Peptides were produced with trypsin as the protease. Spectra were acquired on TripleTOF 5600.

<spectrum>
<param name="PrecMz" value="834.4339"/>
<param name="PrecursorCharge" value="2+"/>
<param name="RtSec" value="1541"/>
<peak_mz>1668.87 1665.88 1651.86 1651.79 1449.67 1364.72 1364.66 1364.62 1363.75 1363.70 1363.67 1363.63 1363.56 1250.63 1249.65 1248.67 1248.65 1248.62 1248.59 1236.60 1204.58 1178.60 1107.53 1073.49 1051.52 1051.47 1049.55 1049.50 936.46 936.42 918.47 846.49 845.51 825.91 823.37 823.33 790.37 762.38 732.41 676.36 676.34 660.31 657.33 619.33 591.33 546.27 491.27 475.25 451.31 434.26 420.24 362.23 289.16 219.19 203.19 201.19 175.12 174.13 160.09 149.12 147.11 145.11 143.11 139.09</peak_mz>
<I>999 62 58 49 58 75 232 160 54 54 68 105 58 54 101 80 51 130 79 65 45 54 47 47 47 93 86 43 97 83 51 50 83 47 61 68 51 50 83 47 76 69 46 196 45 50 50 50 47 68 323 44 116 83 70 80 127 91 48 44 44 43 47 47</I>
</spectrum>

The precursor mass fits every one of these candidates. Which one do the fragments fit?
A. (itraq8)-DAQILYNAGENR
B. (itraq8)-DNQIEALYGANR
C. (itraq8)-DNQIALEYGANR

Option A: (itraq8)-DAQILYNAGENR. Match counts for b and y ions: 12 for A, 4 for B and 4 for C.

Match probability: 99%
Matched peaks: 175.12 y1+, 289.16 y2+, 420.24 b1+, 546.27 y5+, 591.33 a3+, 619.33 b3+, 660.31 y6+, 732.41 b4+, 823.37 y7+, 825.91 precursor-NH3++, 845.51 b5+, 936.46 y8+, 1049.55 y9+, 1248.65 y11+